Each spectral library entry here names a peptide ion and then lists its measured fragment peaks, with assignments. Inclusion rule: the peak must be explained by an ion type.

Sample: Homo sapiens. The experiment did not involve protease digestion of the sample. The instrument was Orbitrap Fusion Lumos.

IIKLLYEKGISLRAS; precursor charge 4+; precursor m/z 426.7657
136.075	11	immonium Y
199.180	19	a2
242.184	6	internal IK
355.268	8	b3
390.238	7	internal LLY
446.272	8	y4
493.292	8	y13 3+
533.304	45	y5
618.850	8	y11 2+
703.407	100	y7
831.501	26	y8
960.547	15	y9
1123.606	43	y10
1349.776	72	y12
1477.876	25	y13
Match confidence: high, 99%

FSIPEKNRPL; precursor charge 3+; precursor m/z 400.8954
120.081	44	immonium F
199.107	5	internal PE-CO
207.112	4	a2
227.102	2	internal PE
229.153	1	y2
314.200	2	y5 2+
418.242	2	y7-H2O 2+
418.732	2	y7-NH3 2+
499.298	6	y4
625.340	2	internal PEKNR
627.390	22	y5
756.437	16	y6
853.486	100	y7
Match confidence: high, 99%

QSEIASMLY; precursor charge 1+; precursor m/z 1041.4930
102.055	8	immonium E
136.076	12	immonium Y
216.098	53	b2
254.149	14	internal IAS-H2O
272.106	30	internal ASM-H2O
272.160	10	internal IAS
290.116	14	internal ASM
295.164	15	y2
312.154	13	internal SEI-H2O
330.165	34	internal SEI
332.163	9	internal SML
345.140	100	b3
401.202	18	internal SEIA
403.200	18	internal IASM
430.229	13	a4
440.213	42	b4-H2O
441.197	73	b4-NH3
458.224	26	b4
511.251	27	b5-H2O
512.235	27	b5-NH3
529.261	9	b5
598.281	33	b6-H2O
599.266	17	b6-NH3
729.320	12	b7-H2O
Match confidence: high, 99%